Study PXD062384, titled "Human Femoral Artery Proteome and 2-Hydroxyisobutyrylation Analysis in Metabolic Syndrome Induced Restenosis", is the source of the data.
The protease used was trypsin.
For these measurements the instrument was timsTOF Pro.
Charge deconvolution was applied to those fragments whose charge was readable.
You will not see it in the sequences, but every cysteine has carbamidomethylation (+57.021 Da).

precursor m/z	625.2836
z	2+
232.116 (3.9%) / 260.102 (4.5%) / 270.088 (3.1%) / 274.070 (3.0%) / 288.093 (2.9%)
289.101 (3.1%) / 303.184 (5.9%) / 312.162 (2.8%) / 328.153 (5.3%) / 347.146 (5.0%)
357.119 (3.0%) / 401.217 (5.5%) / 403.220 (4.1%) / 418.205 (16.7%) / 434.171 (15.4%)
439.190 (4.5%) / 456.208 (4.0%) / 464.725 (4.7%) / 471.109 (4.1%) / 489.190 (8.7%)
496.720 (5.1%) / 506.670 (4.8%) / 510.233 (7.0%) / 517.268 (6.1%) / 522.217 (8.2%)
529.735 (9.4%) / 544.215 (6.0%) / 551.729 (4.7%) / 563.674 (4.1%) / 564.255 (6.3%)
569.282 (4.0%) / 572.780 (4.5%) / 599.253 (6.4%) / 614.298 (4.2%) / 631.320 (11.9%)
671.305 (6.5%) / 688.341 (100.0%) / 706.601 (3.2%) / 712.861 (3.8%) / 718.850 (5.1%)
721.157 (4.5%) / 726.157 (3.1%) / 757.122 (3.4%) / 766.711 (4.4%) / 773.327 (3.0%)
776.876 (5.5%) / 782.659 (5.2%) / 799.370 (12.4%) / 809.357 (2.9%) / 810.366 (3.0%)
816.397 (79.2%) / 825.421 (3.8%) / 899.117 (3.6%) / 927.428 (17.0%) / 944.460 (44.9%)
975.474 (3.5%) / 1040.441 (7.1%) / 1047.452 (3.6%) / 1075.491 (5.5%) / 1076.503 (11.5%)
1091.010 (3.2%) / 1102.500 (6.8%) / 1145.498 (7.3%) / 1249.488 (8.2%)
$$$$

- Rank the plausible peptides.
  SSMQQGNVDGAR (high)

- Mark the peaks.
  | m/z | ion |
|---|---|
| 418.21 | y4 |
| 434.17 | b4 |
| 517.27 | y5 |
| 529.74 | y10-NH3 2+ |
| 544.22 | b5-H2O |
| 614.30 | y6-NH3 |
| 631.32 | y6 |
| 671.31 | y7-NH3 |
| 688.34 | y7 |
| 799.37 | y8-NH3 |
| 816.40 | y8 |
| 927.43 | y9-NH3 |
| 944.46 | y9 |
| 1075.49 | y10 |
| 1145.50 | y11-NH3 |

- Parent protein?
  Trafficking regulator of GLUT4 1 (TRARG1, Q8IXB3), residues 132 to 143.

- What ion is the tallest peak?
  At m/z 688.341 the ion is y7, which denotes the last 7 residues (GNVDGAR), charge 1+.

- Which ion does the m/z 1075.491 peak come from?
  That peak, m/z 1075.491, is y10: the last 10 residues (MQQGNVDGAR), charge 1+.